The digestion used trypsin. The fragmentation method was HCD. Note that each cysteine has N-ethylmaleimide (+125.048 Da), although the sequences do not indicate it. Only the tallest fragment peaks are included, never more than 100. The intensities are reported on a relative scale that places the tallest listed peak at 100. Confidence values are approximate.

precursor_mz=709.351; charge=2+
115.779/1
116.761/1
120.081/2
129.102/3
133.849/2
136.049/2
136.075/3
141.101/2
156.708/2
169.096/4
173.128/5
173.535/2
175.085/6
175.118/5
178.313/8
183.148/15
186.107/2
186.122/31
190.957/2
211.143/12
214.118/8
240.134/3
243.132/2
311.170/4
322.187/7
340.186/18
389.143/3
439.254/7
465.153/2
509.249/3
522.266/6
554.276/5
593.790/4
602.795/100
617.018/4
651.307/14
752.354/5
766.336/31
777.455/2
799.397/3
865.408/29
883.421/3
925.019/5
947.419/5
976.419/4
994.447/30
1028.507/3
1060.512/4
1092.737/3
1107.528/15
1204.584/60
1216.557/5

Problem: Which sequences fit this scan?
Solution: NVPLEVDEAEFR [almost certain]

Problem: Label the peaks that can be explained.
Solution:
120.08,F immonium
175.12,y1
183.15,int(PL-28)
186.12,a2
211.14,int(PL)
214.12,b2
243.13,int(LE)
311.17,b3
322.19,y2
340.19,int(PLE)
439.25,int(VPLE)
522.27,y4
593.79,y10-18^2+
602.80,y10^2+
651.31,y5
766.34,y6
865.41,y7
994.45,y8
1107.53,y9
1204.58,y10

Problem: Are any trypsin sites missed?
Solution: Zero.

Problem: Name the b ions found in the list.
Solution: b2 and b3.

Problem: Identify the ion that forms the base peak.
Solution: Ion: y10^2+. m/z: 602.795. Corresponds to the last 10 residues (PLEVDEAEFR), charge 2+.

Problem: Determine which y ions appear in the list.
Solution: y1, y2, y4, y5, y6, y7, y8, y9 and y10.